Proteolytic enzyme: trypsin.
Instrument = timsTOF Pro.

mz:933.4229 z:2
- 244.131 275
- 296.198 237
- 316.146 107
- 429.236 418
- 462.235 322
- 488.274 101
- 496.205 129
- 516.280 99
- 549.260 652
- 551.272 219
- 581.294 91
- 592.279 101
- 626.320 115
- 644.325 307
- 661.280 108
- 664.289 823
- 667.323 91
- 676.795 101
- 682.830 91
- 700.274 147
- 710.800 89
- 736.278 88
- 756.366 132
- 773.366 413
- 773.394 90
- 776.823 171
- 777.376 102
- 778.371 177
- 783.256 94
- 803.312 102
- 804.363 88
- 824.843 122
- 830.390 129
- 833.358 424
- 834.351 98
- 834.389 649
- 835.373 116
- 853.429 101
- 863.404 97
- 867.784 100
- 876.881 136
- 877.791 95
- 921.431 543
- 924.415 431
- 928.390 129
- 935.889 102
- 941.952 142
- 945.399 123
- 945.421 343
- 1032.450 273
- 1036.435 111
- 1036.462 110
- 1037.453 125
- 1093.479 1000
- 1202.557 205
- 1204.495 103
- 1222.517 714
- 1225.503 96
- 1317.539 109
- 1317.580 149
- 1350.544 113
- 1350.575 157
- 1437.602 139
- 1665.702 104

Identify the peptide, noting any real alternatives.
  LSLDSQEGDSGLDSGTER (0.99)

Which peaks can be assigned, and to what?
- b(3)-H2O, 296.198
- b(4), 429.236
- y(4), 462.235
- y(5), 549.260
- b(6)-H2O, 626.320
- b(6), 644.325
- y(6), 664.289
- y(14)-NH3(2+), 710.800
- b(7), 773.366
- y(15)(2+), 776.823
- y(7), 777.376
- y(16)-NH3(2+), 824.843
- b(8), 830.390
- y(16)(2+), 833.358
- y(8), 834.389
- y(17)(2+), 876.881
- y(9), 921.431
- parent-H2O(2+), 924.415
- b(9)-NH3, 928.390
- b(9), 945.421
- b(10), 1032.450
- y(10), 1036.462
- y(11), 1093.479
- b(12), 1202.557
- y(12)-H2O, 1204.495
- y(12), 1222.517
- b(13), 1317.580
- y(13), 1350.575
- y(14), 1437.602
- y(16), 1665.702

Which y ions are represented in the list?
y4, y5, y6, y7, y8, y9, y10, y11, y12, y13, y14, y15, y16 and y17.